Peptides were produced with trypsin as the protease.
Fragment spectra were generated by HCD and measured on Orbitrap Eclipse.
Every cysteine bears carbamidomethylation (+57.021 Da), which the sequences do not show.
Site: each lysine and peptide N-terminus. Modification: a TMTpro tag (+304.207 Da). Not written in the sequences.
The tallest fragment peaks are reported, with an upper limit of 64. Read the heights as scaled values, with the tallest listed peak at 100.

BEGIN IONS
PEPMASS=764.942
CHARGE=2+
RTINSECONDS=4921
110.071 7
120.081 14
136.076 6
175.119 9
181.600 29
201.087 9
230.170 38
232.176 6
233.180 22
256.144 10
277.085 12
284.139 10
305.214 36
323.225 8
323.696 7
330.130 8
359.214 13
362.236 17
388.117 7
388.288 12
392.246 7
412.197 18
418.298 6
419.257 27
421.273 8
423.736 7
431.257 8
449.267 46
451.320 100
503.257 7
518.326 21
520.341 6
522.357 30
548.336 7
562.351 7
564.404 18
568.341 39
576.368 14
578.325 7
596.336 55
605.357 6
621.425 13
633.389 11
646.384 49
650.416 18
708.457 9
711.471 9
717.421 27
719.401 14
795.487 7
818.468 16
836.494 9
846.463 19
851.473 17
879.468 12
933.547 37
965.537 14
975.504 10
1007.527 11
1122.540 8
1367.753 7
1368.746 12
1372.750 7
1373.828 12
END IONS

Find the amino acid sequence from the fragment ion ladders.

The 2+ precursor ion, m/z 764.942, has neutral mass 1527.869 Da.

y series | from C-terminus | start H2O + H+ (19.018):
y1 451.320: +432.302 = K(+304.21)
y2 522.357: +71.037 = A
y3 650.416: +128.059 = Q
y4 836.494: +186.078 = W
y5 933.547: +97.053 = P
Subtract the last y ion from the whole peptide (MH+): 595.33 = a gap that could be Q + Y, after taking off the terminal +304.21

b ladder (N-terminus first), start = proton (1.007):
b1 362.236: +361.229 = G with the terminal +304.21
b2 449.267: +87.031 = S
b3 596.336: +147.069 = F
b5 879.468: +283.132 = a gap that could be P + W
b6 1007.527: +128.059 = Q
Going from the last b ion to the whole peptide (MH+ minus water): 503.34 = a gap that could be A + K(+304.21)

The peptide in the match is GSFPWQAK, at 1527.869 Da by calculation.

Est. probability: 99%
Peak assignments:
m/z 120.08: immonium F
m/z 305.21: cleaved tag
m/z 362.24: b1
m/z 412.20: int PWQ
m/z 421.27: a2
m/z 431.26: b2-H2O
m/z 449.27: b2
m/z 451.32: y1
m/z 522.36: y2
m/z 568.34: a3
m/z 578.33: b3-H2O
m/z 596.34: b3
m/z 633.39: y3-NH3
m/z 650.42: y3
m/z 836.49: y4
m/z 851.47: a5
m/z 879.47: b5
m/z 933.55: y5
m/z 1007.53: b6
Apparently also in the isolation window: NVQAEEM[Oxidation]VEFSSGLK, 3+, precursor 764.74. Ions: b2 518.33, y2 564.40, y3 621.43, b3 646.38, y4 708.46, b4 717.42, y5 795.49, b5 846.46, b6 975.50, b7 1122.54